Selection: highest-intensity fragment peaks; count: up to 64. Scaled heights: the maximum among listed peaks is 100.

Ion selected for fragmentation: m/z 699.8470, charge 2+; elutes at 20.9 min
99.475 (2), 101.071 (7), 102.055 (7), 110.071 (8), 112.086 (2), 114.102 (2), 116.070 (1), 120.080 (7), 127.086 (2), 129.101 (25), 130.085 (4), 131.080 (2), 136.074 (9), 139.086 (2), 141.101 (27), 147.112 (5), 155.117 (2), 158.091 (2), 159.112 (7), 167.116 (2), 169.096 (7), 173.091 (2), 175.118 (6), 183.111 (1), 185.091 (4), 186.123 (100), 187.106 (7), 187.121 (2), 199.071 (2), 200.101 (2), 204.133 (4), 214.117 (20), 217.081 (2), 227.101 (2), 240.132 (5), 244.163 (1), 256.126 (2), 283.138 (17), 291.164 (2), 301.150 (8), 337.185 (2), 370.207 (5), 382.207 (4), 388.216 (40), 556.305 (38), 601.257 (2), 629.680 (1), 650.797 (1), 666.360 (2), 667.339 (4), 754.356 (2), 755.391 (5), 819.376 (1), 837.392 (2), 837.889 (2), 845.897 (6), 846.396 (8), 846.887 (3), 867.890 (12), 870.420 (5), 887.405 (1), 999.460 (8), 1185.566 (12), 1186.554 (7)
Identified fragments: 101.071 [immonium Q], 102.055 [immonium E], 129.101 [y1-H2O], 130.085 [y1-NH3], 141.101 [internal PA-CO], 147.112 [y1], 169.096 [internal PA], 185.091 [internal PS], 186.123 [a2], 187.106 [y2-NH3], 200.101 [internal AQ], 204.133 [y2], 214.117 [b2], 256.126 [internal APS], 283.138 [b3-H2O], 291.164 [y3], 301.150 [b3], 370.207 [y4-H2O], 382.207 [b4-H2O], 388.216 [y4], 556.305 [y6], 667.339 [y7-NH3], 870.420 [y9], 999.460 [y10], 1185.566 [y12]
Best match: [Carbamidomethyl]-GVSVEDAQPAPSGK, 70%

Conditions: The sample material stems from Phaeodactylum tricornutum. Conditions of this sample: material: cells. Proteins were digested with trypsin. The mass spectrometer used for acquisition was Q Exactive Plus.